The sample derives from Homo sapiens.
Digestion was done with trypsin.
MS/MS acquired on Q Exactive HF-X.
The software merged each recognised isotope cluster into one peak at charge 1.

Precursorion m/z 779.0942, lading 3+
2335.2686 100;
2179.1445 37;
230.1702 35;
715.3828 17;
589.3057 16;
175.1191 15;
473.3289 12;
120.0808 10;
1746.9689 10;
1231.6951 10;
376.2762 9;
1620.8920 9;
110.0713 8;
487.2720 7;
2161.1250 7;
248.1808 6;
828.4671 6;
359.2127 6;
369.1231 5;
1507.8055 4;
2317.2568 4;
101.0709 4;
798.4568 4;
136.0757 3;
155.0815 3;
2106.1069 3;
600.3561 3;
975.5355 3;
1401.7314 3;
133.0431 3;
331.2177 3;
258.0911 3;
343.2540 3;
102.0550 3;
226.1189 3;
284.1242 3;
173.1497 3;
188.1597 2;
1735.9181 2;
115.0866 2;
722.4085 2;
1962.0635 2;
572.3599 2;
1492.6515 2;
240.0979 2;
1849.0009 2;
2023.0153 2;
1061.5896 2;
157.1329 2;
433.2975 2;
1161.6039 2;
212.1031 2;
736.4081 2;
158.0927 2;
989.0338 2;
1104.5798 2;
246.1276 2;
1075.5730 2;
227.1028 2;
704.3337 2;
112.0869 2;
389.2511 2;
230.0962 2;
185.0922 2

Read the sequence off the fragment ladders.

The precursor appears at m/z 779.0942 with charge 3+; its neutral mass is 2334.261 Da.

Reading the y ions from the C-terminus, with water plus a proton (19.018) as the start:
y1 175.1191: +156.1013 = R
y(n) 589.3057: +414.1866 = residues not identified by this step
y(n) 704.3337: +115.0280 = D
y(n) 1061.5896: +357.2559 = K(+229.16)
y(n) 1231.6951: +170.1055 = tentatively A + V, or G + L/I, order unknown
y(n) 1507.8055: +276.1104 = tentatively E + F, order unknown
y(n) 1620.8920: +113.0865 = L/I
y(n) 1735.9181: +115.0261 = D
y(n) 1849.0009: +113.0828 = L/I
Last y -> MH+ (whole peptide): 486.27 = tentatively A + W, or E + Q, after taking off the terminal +229.16, order unknown

b ladder as read from the N-terminus, with a proton (1.007) as the base:
b1 359.2127: +358.2054 = E with the terminal +229.16
b2 487.2720: +128.0593 = Q
b3 600.3561: +113.0841 = L/I
b4 715.3828: +115.0267 = D
b5 828.4671: +113.0843 = L/I
b6 975.5355: +147.0684 = F
b7 1104.5798: +129.0443 = E
b8 1161.6039: +57.0241 = G
b(n) 1746.9689: +585.3650 = residues not identified by this step
b(n) 1962.0635: +215.0946 = tentatively N + T, or Q + S, order unknown
What remains between the final b ion and the whole peptide (MH+, less water)? 355.19 = residues not identified by this step

Between the cleavages of b 1161.6039 and y 1061.5896, by the precursor mass: 113.08 = L/I
Between the cleavages of b 1962.0635 and y 175.1191, by the precursor mass: 199.09 = tentatively A + Q, order unknown

Combined: (+229.16)-EQLDLFEGLK(+229.16)D[gap 215.0946][gap 199.09]R. These steps give only the mass of each gap. L stands for leucine or isoleucine, which have the same mass.

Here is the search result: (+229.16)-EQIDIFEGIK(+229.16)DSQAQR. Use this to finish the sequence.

215.0946: SQ, 215.091 by calculation
199.09: AQ, 199.096 by calculation
The peptide's calculated mass is 2334.259 Da.

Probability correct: 99%
Fragment matches: 101.07 = imm(Q); 102.06 = imm(E); 112.09 = imm(R-NH3); 120.08 = imm(F); 158.09 = y1-NH3; 175.12 = y1; 230.17 = whole tag; 331.22 = a1; 359.21 = b1; 487.27 = b2; 572.36 = a3; 589.31 = y5; 600.36 = b3; 704.33 = y6; 715.38 = b4; 828.47 = b5; 975.54 = b6; 989.03 = y15++; 1061.59 = y7; 1104.58 = b7; 1161.60 = b8; 1231.70 = y9; 1507.81 = y11; 1620.89 = y12; 1735.92 = y13; 1746.97 = b11; 1849.00 = y14; 1962.06 = b13; 2335.27 = prec